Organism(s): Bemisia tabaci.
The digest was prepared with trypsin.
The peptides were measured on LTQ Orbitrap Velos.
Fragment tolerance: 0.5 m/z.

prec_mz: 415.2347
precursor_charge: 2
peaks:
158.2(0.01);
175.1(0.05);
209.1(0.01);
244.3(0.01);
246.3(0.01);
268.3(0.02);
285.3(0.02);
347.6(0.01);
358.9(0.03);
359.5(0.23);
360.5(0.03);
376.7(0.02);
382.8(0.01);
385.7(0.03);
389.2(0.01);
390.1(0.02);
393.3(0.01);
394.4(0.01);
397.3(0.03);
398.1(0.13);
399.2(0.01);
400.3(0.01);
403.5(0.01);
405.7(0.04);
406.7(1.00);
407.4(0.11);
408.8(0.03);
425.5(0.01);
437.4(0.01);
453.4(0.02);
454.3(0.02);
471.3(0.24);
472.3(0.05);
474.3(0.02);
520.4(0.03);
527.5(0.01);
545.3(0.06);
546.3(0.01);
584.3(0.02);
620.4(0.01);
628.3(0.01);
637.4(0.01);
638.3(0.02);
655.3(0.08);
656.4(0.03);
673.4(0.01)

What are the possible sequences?
QRADLAR (prob. 0.99)

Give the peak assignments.
y1 (175.1), y3 (359.5), y3 iso1 (360.5), prec-18^2 (406.7), b4-18 (453.4), b4 (471.3), b4 iso1 (472.3), y4 (474.3), y5 (545.3), y5 iso1 (546.3), b5 (584.3), b6-17 (638.3), b6 (655.3), b6 iso1 (656.4)

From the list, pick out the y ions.
y1, y3, y4 and y5.